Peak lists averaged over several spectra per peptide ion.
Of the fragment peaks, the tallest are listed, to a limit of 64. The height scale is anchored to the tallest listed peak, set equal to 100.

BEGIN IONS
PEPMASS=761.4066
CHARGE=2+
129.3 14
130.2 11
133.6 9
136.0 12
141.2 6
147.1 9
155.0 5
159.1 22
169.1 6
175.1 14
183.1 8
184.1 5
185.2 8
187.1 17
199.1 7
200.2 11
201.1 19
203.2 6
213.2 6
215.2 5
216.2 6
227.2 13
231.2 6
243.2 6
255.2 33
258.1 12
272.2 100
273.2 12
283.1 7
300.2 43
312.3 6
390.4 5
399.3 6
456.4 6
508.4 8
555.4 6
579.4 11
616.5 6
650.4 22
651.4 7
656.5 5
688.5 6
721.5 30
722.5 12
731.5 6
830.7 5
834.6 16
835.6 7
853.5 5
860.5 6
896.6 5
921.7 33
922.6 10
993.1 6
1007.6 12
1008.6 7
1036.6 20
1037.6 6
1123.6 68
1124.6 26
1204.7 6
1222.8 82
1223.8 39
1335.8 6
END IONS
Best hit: WIVSDSLAAASFVR [very high, 99%]
PTMs: none | Elemental formula: C70H108N18O20 | Explained intensity: 61% | Residues the ladder does not order: S11-V13
Peak labels:
y(1)	175.1
y(4)	508.4
y(5)	579.4
y(6)	650.4
y(7)	721.5
y(8)	834.6
y(9)	921.7
y(10)	1036.6
y(11)	1123.6
y(12)	1222.8
y(13)	1335.8
b(2)	300.2
b(3)	399.3
b(6)	688.5
y(12)-H2O	1204.7
a(2)	272.2
y(6) M+1	651.4
y(7) M+1	722.5
y(8) M+1	835.6
y(9) M+1	922.6
y(10) M+1	1037.6
y(11) M+1	1124.6
y(12) M+1	1223.8

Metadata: Sampled organism(s): Zea mays. The spectra were recorded with HCD fragmentation. Fragment masses are of low resolution, good to about 0.5 m/z.